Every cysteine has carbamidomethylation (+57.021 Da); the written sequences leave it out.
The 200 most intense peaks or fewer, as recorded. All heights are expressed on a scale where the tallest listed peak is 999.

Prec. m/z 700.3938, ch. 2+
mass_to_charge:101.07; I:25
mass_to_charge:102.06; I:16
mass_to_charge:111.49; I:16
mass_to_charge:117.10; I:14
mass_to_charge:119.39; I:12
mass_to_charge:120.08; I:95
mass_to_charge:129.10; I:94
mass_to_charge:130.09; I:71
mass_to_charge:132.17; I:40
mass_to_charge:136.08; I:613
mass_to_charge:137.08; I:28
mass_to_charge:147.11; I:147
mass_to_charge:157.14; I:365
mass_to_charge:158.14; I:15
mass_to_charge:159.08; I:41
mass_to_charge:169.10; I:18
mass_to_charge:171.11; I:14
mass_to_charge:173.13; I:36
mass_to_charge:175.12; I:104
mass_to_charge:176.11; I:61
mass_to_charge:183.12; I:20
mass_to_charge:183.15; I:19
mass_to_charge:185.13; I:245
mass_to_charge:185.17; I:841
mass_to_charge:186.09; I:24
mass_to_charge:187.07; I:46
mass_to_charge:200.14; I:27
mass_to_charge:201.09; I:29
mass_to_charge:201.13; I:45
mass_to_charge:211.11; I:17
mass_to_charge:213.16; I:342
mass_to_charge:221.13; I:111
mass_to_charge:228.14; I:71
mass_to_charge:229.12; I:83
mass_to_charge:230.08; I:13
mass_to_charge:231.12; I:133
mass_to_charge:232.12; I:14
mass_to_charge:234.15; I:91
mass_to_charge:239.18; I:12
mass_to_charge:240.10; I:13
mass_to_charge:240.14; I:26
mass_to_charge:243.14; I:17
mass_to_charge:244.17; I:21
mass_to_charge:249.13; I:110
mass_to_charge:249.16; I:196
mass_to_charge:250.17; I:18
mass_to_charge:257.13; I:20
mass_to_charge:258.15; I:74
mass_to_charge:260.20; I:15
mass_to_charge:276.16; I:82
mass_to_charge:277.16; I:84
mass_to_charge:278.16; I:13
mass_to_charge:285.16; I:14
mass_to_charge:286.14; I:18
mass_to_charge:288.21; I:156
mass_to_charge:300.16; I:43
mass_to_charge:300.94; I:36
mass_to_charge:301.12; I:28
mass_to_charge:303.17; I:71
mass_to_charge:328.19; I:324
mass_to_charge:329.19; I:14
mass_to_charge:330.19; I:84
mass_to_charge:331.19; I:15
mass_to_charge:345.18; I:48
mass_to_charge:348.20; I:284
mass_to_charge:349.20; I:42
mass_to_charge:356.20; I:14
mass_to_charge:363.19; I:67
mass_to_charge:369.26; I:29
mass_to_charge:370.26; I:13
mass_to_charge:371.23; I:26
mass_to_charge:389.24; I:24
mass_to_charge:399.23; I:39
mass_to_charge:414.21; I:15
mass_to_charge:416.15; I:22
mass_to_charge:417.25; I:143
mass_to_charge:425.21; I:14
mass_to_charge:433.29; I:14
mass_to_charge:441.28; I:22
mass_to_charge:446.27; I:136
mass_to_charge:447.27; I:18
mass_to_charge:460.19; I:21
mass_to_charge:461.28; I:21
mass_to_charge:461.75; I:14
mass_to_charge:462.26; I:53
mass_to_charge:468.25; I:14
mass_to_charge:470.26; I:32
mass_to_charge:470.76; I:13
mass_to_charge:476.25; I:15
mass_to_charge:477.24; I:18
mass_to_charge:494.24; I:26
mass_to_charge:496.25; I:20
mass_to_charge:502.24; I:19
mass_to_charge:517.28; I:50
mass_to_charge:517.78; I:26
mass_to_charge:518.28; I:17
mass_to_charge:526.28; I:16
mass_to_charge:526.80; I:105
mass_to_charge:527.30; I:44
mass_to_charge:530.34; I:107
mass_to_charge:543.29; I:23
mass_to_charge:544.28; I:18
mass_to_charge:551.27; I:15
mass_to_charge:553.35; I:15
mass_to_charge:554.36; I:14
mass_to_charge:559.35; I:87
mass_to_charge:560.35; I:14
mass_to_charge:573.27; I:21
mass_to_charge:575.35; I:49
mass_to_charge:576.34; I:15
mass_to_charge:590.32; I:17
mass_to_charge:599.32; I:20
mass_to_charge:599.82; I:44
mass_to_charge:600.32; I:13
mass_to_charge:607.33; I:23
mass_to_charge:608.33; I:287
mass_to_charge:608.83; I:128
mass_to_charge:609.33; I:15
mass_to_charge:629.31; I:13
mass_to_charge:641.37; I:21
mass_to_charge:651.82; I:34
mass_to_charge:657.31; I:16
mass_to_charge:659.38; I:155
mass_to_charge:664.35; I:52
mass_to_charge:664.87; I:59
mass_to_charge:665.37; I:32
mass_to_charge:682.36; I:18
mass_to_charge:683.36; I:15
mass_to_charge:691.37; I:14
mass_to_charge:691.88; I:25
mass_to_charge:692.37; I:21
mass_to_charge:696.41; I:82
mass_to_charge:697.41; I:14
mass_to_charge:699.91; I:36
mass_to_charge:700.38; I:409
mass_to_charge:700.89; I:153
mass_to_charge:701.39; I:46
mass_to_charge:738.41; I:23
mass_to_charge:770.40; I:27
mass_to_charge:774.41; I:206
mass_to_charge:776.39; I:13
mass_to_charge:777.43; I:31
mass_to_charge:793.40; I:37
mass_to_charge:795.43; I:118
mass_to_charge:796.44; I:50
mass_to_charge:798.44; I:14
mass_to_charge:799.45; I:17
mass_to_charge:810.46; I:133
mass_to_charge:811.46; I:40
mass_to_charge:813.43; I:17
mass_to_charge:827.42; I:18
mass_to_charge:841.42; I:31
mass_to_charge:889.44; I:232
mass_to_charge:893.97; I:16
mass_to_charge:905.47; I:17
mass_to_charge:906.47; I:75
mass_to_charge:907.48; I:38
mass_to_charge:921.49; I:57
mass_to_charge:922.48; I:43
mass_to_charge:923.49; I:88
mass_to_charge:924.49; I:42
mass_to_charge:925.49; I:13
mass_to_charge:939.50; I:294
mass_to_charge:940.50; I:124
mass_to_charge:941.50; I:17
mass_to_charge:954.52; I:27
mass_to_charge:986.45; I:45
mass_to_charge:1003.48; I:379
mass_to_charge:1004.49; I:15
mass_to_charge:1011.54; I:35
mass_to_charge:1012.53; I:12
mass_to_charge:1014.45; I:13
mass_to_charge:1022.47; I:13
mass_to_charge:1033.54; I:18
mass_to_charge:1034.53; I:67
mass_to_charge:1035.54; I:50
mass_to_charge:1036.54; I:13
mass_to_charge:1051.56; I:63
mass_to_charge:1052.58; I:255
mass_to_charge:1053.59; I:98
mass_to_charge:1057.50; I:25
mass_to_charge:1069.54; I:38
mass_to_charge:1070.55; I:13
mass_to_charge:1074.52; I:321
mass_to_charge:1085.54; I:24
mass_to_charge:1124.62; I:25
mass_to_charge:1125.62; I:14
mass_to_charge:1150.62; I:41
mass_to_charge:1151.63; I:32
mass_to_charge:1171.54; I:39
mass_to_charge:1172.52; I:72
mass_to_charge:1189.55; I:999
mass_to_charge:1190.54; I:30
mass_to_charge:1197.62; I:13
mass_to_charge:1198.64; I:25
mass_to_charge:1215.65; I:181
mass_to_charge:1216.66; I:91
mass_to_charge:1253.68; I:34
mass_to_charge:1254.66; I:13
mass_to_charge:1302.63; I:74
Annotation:
136.08: Y immonium
157.14: a2
939.50: y8
608.33: y10++
348.20: b3
1052.58: y9
185.13: b2
1215.65: y10
147.11: y1
446.27: y4
810.46: y7
608.83: y10++ isotope
940.50: y8 isotope
526.80: y9++
1053.59: y9 isotope
129.10: y1-H2O
1216.66: y10 isotope
559.35: y5
330.19: b3-H2O
696.41: y6
276.16: y2
258.15: y2-H2O
130.09: y1-NH3
664.87: y11++
921.49: y8-H2O
527.30: y9++ isotope
599.82: y10-NH3++
300.16: int GIE
922.48: y8-NH3
349.20: b3 isotope
811.46: y7 isotope
1011.54: b9
665.37: y11++ isotope
470.26: y8++
841.42: b7
137.08: Y immonium isotope
954.52: b8
371.23: y3-H2O
494.24: int IENH
1198.64: y10-NH3
1124.62: b10
691.88: prec-NH3++
389.24: y3
461.28: b4
599.32: y10-H2O++
447.27: y4 isotope
590.32: b5
102.06: E immonium
331.19: b3-H2O isotope
158.14: a2 isotope
609.33: y10++ 2nd isotope
433.29: a4
560.35: y5 isotope
697.41: y6 isotope
1125.62: b10 isotope
470.76: y8++ isotope
600.32: y10-NH3++ isotope
Rank 1: ALYIENHLGIEK, 0.99
Calculated mass: 1398.7507 Da | Measured neutral mass: 1398.773 Da | Order not fixed by the main ion series: none
Apparently also in the isolation window: VLDANDDEIELR, charge 2, m/z 701.36; its peaks: y1 175.12, b2 213.16, y2 288.21, b3 328.19, b4 399.23, y3 417.25, y4 530.34, y5 659.38, y6 774.41, y7 889.44, y8 1003.48, y9 1074.52, y10 1189.55, y11 1302.63

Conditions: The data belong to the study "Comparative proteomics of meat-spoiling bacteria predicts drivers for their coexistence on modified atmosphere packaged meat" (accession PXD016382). Conditions of this sample: material: bacterial cells; medium: meat simulation medium; time: exponential growth phase. The peptides result from digestion with trypsin. MS/MS on Q Exactive HF-X, fragmentation by HCD.